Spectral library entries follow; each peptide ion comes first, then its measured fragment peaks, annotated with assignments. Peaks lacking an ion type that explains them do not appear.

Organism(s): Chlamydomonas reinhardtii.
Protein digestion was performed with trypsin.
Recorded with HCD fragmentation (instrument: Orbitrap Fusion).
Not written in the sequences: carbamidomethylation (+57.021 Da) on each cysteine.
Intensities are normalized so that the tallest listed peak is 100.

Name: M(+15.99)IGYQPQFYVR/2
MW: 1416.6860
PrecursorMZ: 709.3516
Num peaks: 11
175.119 15 y1
233.132 92 a2
261.126 29 b2
318.148 21 b3
437.250 10 y3
584.318 9 y4
677.352 13 parent-CH4SO²⁺
809.430 100 y6
937.489 24 y7
1100.553 15 y8
1157.574 61 y9
Match confidence: high, 99%

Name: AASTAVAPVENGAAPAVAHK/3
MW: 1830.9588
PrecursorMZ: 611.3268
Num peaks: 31
115.087 15 a2
143.082 24 b2
147.113 8 y1
169.133 17 internal PV-CO
171.113 9 internal AV
197.128 9 internal PV
230.113 7 b3
242.150 8 internal AVA
284.171 10 y2
311.687 11 y6²⁺
313.150 15 b4-H2O
326.170 8 internal PVE
355.208 12 y3
359.192 9 internal STAV
379.209 12 internal AVAH
384.187 14 b5-H2O
440.213 7 internal PVEN
532.777 9 y11²⁺
568.271 8 internal PVENGA
622.327 16 y13-NH3²⁺
622.367 61 y6
630.838 100 y13²⁺
666.356 47 y14²⁺
693.404 26 y7
715.891 17 y15²⁺
751.411 13 y16²⁺
821.464 21 y9
845.451 12 y18²⁺
935.506 19 y10
1064.550 17 y11
1260.669 15 y13
Match confidence: high, 99%

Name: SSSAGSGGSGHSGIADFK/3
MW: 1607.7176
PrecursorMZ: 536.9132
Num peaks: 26
110.071 7 immonium H
120.081 11 immonium F
129.102 19 y1-H2O
147.076 40 a2
147.113 17 y1
157.061 17 b2-H2O
175.071 43 b2
244.092 29 b3-H2O
294.181 92 y2
315.129 9 b4-H2O
409.208 9 y3
478.890 8 y16³⁺
530.911 14 parent-H2O³⁺
566.772 30 y12²⁺
610.289 33 y13²⁺
629.792 12 y14-H2O²⁺
630.295 14 y14-H2O²⁺ iso1
638.799 100 y14²⁺
650.350 10 y6
665.312 13 y15-H2O²⁺
674.317 34 y15²⁺
717.834 93 y16²⁺
737.382 15 y7
1018.495 8 y10
1075.515 7 y11
1276.592 7 y14
Match confidence: high, 99%